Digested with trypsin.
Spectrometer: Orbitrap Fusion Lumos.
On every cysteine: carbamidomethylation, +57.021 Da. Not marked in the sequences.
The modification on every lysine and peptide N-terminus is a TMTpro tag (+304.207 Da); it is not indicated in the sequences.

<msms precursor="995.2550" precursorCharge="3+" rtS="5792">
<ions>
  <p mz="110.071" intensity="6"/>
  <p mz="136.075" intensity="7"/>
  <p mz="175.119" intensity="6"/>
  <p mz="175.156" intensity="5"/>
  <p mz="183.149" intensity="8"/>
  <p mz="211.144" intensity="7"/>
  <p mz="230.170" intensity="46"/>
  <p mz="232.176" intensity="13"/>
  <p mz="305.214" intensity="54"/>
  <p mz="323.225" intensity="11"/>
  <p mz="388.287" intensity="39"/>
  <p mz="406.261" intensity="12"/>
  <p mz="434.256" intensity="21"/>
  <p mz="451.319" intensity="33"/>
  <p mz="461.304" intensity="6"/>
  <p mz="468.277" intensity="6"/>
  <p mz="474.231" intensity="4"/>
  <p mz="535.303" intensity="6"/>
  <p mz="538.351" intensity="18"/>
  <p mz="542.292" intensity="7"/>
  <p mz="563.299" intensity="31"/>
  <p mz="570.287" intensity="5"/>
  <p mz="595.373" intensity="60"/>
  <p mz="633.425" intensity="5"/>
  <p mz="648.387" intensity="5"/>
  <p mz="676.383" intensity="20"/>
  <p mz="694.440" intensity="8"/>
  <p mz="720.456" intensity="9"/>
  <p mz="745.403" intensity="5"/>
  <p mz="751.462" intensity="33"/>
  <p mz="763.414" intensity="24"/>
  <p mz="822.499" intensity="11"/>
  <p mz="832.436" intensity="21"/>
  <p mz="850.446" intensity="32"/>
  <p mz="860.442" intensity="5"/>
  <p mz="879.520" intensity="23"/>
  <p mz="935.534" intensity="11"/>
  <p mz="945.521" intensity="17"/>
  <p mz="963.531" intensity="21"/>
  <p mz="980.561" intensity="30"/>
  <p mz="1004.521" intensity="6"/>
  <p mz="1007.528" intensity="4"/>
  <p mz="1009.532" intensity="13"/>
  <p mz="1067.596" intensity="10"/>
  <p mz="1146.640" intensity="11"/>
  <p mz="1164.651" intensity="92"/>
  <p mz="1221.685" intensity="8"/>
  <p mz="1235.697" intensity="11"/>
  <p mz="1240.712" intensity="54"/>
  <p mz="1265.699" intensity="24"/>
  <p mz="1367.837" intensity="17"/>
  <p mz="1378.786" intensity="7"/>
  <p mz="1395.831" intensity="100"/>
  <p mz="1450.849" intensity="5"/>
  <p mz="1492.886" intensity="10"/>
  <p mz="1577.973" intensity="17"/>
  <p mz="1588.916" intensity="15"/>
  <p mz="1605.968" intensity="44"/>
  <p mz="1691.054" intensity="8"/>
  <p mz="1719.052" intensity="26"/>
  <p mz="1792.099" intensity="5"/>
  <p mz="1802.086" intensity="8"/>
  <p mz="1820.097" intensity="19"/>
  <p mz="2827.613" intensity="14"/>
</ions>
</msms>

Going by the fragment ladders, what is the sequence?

Precursor m/z = 995.2550, charge = 3+, neutral mass = 2982.743 Da.

y series, read from the C-terminus, starting from water plus a proton (19.018):
y1 451.319: +432.301 = K(+304.21)
y2 538.351: +87.032 = S
y3 595.373: +57.022 = G
y4 694.440: +99.067 = V
y5 751.462: +57.022 = G
y6 822.499: +71.037 = A
y7 879.520: +57.021 = G
y8 980.561: +101.041 = T
y9 1067.596: +87.035 = S
y10 1164.651: +97.055 = P
y11 1265.699: +101.048 = T
y12 1378.786: +113.087 = L/I
y14 1588.916: +210.130 = possibly L/I + P
The last y ion falls 1394.83 short of MH+, which corresponds to an unresolved gap

The b series is read from the N-terminus and starts from a proton (1.007):
b1 434.256: +433.249 = E with the terminal +304.21
b2 563.299: +129.043 = E
b3 676.383: +113.084 = L/I
b4 763.414: +87.031 = S
b5 850.446: +87.032 = S
b6 963.531: +113.085 = L/I
b7 1395.831: +432.300 = K(+304.21)
b8 1492.886: +97.055 = P
b9 1605.968: +113.082 = L/I
b10 1719.052: +113.084 = L/I
b11 1820.097: +101.045 = T

EELSSLKPILTPSTGAGVGSK is the matched peptide, and its calculated mass is 2982.742 Da. The ladders do not distinguish L from I.

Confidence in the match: secure
Fragment ions:
mz,ion
183.149,int. PI-CO
211.144,int. PI
305.214,tag ion
406.261,a1
434.256,b1
451.319,y1
535.303,a2
538.351,y2
563.299,b2
595.373,y3
633.425,int. SLK
648.387,a3
676.383,b3
694.440,y4
720.456,int. SSLK
745.403,b4-H2O
751.462,y5
763.414,b4
822.499,y6
832.436,b5-H2O
850.446,b5
879.520,y7
935.534,a6
945.521,b6-H2O
963.531,b6
980.561,y8
1067.596,y9
1146.640,y10-H2O
1164.651,y10
1265.699,y11
1367.837,a7
1378.786,y12
1395.831,b7
1492.886,b8
1577.973,a9
1588.916,y14
1605.968,b9
1691.054,a10
1719.052,b10
1792.099,a11
1802.086,b11-H2O
1820.097,b11